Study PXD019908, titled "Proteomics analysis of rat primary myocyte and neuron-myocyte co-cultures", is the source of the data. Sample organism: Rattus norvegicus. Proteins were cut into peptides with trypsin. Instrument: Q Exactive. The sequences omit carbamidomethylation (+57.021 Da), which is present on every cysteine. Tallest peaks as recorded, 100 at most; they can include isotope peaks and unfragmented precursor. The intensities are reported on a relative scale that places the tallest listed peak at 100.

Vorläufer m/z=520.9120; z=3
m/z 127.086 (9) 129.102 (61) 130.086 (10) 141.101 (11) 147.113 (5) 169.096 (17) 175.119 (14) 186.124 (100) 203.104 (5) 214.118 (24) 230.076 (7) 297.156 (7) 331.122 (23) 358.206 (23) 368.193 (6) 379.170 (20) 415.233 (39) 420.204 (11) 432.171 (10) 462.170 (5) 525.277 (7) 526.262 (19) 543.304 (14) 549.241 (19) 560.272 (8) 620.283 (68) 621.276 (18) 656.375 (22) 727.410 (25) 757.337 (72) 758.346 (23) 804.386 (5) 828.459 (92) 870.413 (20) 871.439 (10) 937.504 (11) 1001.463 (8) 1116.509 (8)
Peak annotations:
- 175.119: y1
- 420.204: y3
- 549.241: y4
- 620.283: y5
- 757.337: y6
- 379.170: y6^2+
- 870.413: y7
- 1001.463: y8
- 1116.509: y9
- 560.272: b5
- 804.386: b7
- 214.118: b4-H2O^2+
- 331.122: TND internal
- 432.171: TTND internal
- 758.346: y6 M+1
Assignment: KTTNDMIHAENMR (99%)
Mods: none | Elemental formula: C62H105N21O22S2 | Calculated mass: 1559.7184 Da | Precursor error: -2.7 ppm | Matched intensity: 39% | Cleavages seen: 8 of 12 | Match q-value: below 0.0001 | Protein's organism: Rattus norvegicus | Residues whose order the peaks leave open: K1-N4, N11-M12
Probably mixed in: NVTAIQGPGGK, charge 2, m/z 521.29; its peaks: y1 147.113, y4 358.206, y7 656.375, y8 727.410, y9 828.459